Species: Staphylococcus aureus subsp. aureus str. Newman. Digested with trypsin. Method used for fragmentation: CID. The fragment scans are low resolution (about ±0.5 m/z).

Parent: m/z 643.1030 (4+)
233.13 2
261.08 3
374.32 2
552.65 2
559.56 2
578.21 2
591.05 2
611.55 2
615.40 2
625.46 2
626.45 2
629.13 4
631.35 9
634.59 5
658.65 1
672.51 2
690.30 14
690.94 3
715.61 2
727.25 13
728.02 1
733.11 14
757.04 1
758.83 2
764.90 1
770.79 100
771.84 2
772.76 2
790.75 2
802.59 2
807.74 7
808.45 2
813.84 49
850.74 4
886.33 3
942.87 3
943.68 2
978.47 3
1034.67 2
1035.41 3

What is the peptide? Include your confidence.
MELQLAIDLLNKEDAAELANKVK - 99%

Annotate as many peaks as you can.
- 261.08: b2
- 559.56: y5
- 615.40: b5
- 690.30: y19+++
- 715.61: y13++
- 733.11: y20+++
- 770.79: y21+++
- 813.84: b14++ or y22+++
- 886.33: y16++
- 942.87: y17++
- 978.47: y18++
- 1034.67: y19++

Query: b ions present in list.
b2 and b5.

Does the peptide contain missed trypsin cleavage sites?
n = 2; after K12 and K21.

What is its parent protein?
3-hexulose-6-phosphate synthase (SAV0570, Q99W39), residues 1 to 23.

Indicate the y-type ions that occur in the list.
y5, y13, y16, y17, y18, y19, y20 and y21.